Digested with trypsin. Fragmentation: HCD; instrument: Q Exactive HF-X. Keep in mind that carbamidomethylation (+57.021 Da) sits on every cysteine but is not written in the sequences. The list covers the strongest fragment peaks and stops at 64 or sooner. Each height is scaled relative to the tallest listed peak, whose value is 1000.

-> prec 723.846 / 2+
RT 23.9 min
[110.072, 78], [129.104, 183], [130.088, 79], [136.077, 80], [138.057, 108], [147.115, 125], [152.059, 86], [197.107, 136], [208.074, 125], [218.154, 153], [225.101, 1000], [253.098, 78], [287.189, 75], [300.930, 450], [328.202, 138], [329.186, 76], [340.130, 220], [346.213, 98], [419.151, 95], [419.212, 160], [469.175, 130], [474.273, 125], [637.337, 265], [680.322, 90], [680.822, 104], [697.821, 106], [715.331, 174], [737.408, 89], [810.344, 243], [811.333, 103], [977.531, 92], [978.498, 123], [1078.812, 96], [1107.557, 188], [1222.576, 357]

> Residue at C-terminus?
Lysine, i.e. K.

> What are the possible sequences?
SHDENQVYQQAK
Estimated probability: 99%

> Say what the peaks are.
147.115 = y1, 218.154 = y2, 346.213 = y3, 474.273 = y4, 637.337 = y5, 978.498 = y8, 1107.557 = y9, 1222.576 = y10, 680.322 = y11²⁺, 225.101 = b2, 340.130 = b3, 469.175 = b4, 810.344 = b7, 129.104 = y1-H2O, 130.088 = y1-NH3, 328.202 = y3-H2O, 329.186 = y3-NH3, 197.107 = a2, 715.331 = prec-NH3²⁺, 253.098 = int HD, 110.072 = H immonium, 136.077 = Y immonium, 680.822 = y11²⁺ 13C

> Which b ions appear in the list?
b2, b3, b4 and b7.